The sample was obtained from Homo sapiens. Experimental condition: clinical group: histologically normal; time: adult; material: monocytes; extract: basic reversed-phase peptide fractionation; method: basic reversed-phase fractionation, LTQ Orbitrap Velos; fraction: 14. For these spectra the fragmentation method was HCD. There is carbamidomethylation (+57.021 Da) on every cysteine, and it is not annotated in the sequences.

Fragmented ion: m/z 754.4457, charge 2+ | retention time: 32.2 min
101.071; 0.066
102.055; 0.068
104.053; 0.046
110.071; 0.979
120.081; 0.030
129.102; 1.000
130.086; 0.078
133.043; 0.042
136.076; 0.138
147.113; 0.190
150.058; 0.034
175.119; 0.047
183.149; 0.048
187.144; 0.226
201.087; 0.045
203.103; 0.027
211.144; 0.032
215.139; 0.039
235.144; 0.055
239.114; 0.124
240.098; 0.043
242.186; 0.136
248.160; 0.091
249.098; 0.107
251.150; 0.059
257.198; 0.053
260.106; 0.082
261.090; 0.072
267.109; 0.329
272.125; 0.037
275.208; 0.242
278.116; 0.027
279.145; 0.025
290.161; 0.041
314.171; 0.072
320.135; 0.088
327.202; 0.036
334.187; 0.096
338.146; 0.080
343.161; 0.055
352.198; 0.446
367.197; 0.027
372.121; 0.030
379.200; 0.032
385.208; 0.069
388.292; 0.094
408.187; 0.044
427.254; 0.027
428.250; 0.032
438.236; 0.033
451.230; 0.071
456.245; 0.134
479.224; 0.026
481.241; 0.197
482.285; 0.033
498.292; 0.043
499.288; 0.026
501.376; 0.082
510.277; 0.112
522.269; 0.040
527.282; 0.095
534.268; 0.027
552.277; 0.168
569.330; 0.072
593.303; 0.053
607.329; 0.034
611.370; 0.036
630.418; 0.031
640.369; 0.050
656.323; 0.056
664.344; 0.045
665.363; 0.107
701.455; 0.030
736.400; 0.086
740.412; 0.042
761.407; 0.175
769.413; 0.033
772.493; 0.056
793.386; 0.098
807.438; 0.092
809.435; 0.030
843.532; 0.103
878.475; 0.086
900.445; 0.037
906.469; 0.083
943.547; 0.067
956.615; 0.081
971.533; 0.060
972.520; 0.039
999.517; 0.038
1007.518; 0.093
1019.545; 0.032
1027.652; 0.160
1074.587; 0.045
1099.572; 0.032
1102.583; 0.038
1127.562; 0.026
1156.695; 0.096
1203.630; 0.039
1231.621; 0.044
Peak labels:
ion	m/z
y1	147.113
y2	275.208
y3	388.292
y4	501.376
y5	630.418
y6	701.455
y7	772.493
y8	843.532
y9	956.615
y10	1027.652
y11	1156.695
b2	215.139
b3	352.198
b4	481.241
b5	552.277
b6	665.363
b7	736.400
b8	807.438
b9	878.475
b10	1007.518
y1-H2O	129.102
y1-NH3	130.086
y2-H2O	257.198
b3-H2O	334.187
b5-H2O	534.268
b11-H2O	1102.583
a2	187.144
internal-EA	201.087
internal-HE-CO	239.114
internal-LK	242.186
internal-HE-H2O	249.098
internal-LH	251.150
internal-HE	267.109
internal-AAE	272.125
internal-EAL	314.171
internal-HEA-H2O	320.135
internal-ALAA	327.202
internal-HEA	338.146
internal-AAAE	343.161
internal-EALA	385.208
internal-AELL	427.254
internal-LHEA	451.230
imm E	102.055
imm H	110.071
Putative IDs:
1. TLHEALAAAELLKK 0.99
Precursor mass error: -0.1 ppm
Intensity explained: 69%
Protein: Transketolase (TKT, P29401)
Residues whose order the peaks leave open: T1-L2